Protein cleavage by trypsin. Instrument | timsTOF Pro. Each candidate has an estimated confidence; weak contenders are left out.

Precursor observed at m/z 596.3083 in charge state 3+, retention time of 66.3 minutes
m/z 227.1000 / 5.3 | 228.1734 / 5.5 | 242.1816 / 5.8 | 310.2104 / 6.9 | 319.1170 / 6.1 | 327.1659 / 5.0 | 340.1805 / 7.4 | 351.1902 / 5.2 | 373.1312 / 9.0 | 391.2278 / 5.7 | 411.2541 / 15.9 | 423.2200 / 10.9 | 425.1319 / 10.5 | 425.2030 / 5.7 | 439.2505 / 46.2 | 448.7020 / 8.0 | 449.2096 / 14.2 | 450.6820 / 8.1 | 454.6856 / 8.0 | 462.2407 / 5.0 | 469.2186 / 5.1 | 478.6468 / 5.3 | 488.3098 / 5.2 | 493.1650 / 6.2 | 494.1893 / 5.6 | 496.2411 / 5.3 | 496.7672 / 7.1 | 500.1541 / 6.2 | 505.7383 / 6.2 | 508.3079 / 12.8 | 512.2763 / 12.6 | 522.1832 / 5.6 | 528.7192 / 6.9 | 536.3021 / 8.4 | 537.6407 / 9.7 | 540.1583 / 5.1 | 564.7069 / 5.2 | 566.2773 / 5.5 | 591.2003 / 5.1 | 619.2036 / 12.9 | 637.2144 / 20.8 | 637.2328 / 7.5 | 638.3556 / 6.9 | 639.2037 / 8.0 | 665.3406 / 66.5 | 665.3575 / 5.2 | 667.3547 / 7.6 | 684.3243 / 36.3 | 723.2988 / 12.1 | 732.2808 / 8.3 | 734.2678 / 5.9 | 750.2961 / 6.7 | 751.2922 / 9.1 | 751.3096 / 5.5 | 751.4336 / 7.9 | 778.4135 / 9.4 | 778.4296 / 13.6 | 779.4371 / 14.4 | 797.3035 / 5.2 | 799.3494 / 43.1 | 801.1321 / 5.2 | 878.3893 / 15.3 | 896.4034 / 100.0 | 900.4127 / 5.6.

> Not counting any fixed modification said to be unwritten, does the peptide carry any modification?
No, there is none to report.

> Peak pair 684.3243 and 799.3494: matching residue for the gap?
The gap equals 115.0251 and corresponds to aspartate (D), which has a residue mass of 115.0269.

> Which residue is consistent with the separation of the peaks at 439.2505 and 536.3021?
The spacing comes out at 97.0516. That corresponds to proline (P), residue mass 97.0528.

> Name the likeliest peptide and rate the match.
  PIVEPEILPDGDHDLK | secure

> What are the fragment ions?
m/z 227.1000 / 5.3 none | 228.1734 / 5.5 none | 242.1816 / 5.8 y2-18 | 310.2104 / 6.9 b3 | 319.1170 / 6.1 none | 327.1659 / 5.0 none | 340.1805 / 7.4 PEI internal | 351.1902 / 5.2 none | 373.1312 / 9.0 none | 391.2278 / 5.7 none | 411.2541 / 15.9 a4 | 423.2200 / 10.9 none | 425.1319 / 10.5 none | 425.2030 / 5.7 none | 439.2505 / 46.2 b4 | 448.7020 / 8.0 y8^2 | 449.2096 / 14.2 none | 450.6820 / 8.1 none | 454.6856 / 8.0 none | 462.2407 / 5.0 none | 469.2186 / 5.1 none | 478.6468 / 5.3 none | 488.3098 / 5.2 none | 493.1650 / 6.2 none | 494.1893 / 5.6 none | 496.2411 / 5.3 y9-18^2 | 496.7672 / 7.1 none | 500.1541 / 6.2 none | 505.7383 / 6.2 none | 508.3079 / 12.8 a5 | 512.2763 / 12.6 y4 | 522.1832 / 5.6 none | 528.7192 / 6.9 none | 536.3021 / 8.4 b5 | 537.6407 / 9.7 none | 540.1583 / 5.1 none | 564.7069 / 5.2 none | 566.2773 / 5.5 none | 591.2003 / 5.1 none | 619.2036 / 12.9 none | 637.2144 / 20.8 PDGDHD internal | 637.2328 / 7.5 none | 638.3556 / 6.9 none | 639.2037 / 8.0 none | 665.3406 / 66.5 b6 | 665.3575 / 5.2 none | 667.3547 / 7.6 none | 684.3243 / 36.3 y6 | 723.2988 / 12.1 none | 732.2808 / 8.3 none | 734.2678 / 5.9 none | 750.2961 / 6.7 none | 751.2922 / 9.1 none | 751.3096 / 5.5 none | 751.4336 / 7.9 none | 778.4135 / 9.4 none | 778.4296 / 13.6 b7 | 779.4371 / 14.4 none | 797.3035 / 5.2 none | 799.3494 / 43.1 y7 | 801.1321 / 5.2 none | 878.3893 / 15.3 y8-18 | 896.4034 / 100.0 y8 | 900.4127 / 5.6 none.

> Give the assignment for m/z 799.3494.
The peak at m/z 799.3494 belongs to y7, i.e. the last 7 residues (DGDHDLK), charge 1+.